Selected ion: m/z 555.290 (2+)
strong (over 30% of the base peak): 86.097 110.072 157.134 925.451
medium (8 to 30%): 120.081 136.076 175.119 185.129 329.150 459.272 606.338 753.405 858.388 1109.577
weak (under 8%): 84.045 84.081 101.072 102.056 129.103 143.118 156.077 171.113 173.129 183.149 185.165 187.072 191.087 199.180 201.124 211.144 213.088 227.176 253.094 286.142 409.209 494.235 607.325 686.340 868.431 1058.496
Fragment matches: 175.119: y1 +R; 459.272: y5; 606.338: y6 +F; 753.405: y7 +F; 868.431: y8 +D; 925.451: y9 +G; 185.129: b2 +AL; 157.134: a2; 1109.577: parent; 143.118: int. LG-CO; 171.113: int. LG; 286.142: int. LGD; 86.097: imm(L/I); 120.081: imm(F)
Peptide: ALGDFFGVGAR
Confidence: 0.99
Modified residues: none
Formula: C51H76N14O14
Share of listed intensity explained: 61%
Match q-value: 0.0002
Protein match: Nucleoid-associated protein EspR (espR1, A0ABY3YTH2)
Residues: 74-84
Species: Streptomyces rimosus
Observed mass: 1108.565 Da

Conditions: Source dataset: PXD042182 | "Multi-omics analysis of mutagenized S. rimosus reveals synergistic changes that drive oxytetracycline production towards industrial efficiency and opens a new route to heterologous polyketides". The biological source of the sample is Streptomyces rimosus subsp. rimosus. Sample details: material: cells. Digest: trypsin. The peptides were measured on Q Exactive HF. Note that fragments of known charge are reported as if singly charged.